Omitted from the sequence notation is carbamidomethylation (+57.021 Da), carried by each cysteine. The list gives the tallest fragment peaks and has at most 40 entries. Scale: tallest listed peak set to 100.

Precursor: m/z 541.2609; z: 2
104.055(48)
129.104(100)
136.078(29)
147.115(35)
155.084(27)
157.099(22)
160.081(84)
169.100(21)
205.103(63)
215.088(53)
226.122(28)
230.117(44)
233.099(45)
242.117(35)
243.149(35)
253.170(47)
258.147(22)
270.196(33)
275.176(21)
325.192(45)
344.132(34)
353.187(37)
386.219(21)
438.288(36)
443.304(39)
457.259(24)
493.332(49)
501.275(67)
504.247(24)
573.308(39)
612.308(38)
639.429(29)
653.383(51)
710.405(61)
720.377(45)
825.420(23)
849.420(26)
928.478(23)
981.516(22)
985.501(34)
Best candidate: MTEFTNKPN
P(correct): 99%
Other candidates: -
Formula: C46H72N12O16S | Calculated mass: 1080.4910 Da | Precursor mass error: +15.0 ppm | Backbone bonds with an ion: 4 of 8 | Peptide ends: one end was not made by the enzyme | Residues the ladder does not order: M1-T2, T5-K7, P8-N9
Fragment ions:
* 205.103 = a2
* 215.088 = b2-H2O
* 104.055 = Imm-M
* 720.377 = y6
* 233.099 = b2
* 230.117 = y2
* 573.308 = y5
* 344.132 = b3-H2O
* 849.420 = y7

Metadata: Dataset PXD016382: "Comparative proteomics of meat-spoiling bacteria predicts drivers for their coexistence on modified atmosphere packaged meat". The sample: material: bacterial cells; medium: meat simulation medium; time: exponential growth phase. Cleavage enzyme: trypsin. Peptides were fragmented with HCD and the spectra were recorded on Q Exactive HF-X.